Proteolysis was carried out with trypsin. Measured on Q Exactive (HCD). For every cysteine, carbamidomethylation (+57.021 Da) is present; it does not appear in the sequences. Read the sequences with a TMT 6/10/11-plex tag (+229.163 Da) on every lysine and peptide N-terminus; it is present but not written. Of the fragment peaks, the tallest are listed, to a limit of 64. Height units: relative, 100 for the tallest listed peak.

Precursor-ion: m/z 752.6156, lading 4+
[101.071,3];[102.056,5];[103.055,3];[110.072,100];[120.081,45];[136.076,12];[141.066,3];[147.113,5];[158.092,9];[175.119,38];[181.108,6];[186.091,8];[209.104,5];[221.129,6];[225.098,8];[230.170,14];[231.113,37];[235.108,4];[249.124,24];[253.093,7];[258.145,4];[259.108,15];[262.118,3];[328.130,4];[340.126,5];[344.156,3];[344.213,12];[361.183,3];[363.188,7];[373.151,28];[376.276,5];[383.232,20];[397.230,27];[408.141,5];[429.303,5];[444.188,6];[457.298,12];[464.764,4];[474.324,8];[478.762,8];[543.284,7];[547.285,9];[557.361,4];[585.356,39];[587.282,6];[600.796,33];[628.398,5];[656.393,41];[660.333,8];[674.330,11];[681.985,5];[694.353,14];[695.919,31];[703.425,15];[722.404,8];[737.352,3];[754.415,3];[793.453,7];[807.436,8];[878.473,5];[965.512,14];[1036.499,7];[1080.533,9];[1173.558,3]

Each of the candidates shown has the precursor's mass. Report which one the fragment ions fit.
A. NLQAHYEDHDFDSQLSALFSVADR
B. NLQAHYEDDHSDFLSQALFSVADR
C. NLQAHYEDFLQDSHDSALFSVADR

Pick C, NLQAHYEDFLQDSHDSALFSVADR. Matched b and y ions by option: 16 for A, 15 for B and 18 for C.

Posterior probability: 99%
Annotation: y1 +R at 175.119 | y3 +AD at 361.183 | y5 +SV at 547.285 | y6 +F at 694.353 | y7 +L at 807.436 | y8 +A at 878.473 | y9 +S at 965.512 | y10 +D at 1080.533 | b1 +N at 344.213 | b2 +L at 457.298 | b3 +Q at 585.356 | b4 +A at 656.393 | b5 +H at 793.453 | b5++ at 397.230 | b6++ +Y at 478.762 | b7++ +E at 543.284 | b8++ +D at 600.796 | b9++ +F at 674.330 | y1-NH3 at 158.092 | y3-NH3 at 344.156 | a2 at 429.303 | a3 at 557.361 | a4 at 628.398 | int(AH-CO) at 181.108 | int(AH) at 209.104 | int(SH) at 225.098 | int(FS) at 235.108 | int(HD) at 253.093 | int(SVA) at 258.145 | int(DSH) at 340.126 | int(YED) at 408.141 | immonium Q at 101.071 | immonium E at 102.056 | immonium H at 110.072 | immonium F at 120.081 | immonium Y at 136.076 | cleaved tag at 230.170